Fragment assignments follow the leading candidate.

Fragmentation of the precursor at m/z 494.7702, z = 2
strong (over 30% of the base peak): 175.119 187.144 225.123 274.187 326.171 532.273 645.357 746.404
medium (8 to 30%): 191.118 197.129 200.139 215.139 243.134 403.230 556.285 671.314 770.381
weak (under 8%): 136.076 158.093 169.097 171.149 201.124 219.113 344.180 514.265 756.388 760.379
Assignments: 175.119 [y1+ +R], 274.187 [y2+ +V], 403.230 [y3+ +E], 532.273 [y4+ +E], 645.357 [y5+ +L], 746.404 [y6+ +T], 243.134 [b2+ +[+42.0106]-SL], 344.180 [b3+ +T], 158.093 [y1-NH3+], 514.265 [y4-H2O+], 225.123 [b2-H2O+], 326.171 [b3-H2O+], 215.139 [a2+]
Rank 1: [+42.0106]-SLTLEEVR, probability 99%
PTMs: acetylation on the N-terminus; Backbone bonds with an ion: 6 of 7; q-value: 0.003; Neutral mass: 987.526 Da

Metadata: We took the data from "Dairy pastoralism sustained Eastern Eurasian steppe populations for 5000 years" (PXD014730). Dental calculus demineralized, proteins extracted with a modified SP3 protocol, digested and analysed by LC-MS/MS on a Thermo Q Exactive. Recorded for this sample: organism: Homo sapiens (ancient); material: dental calculus; extract: demineralized, SP3 protein extraction. The digesting enzyme was trypsin. Instrument for these spectra: Q Exactive.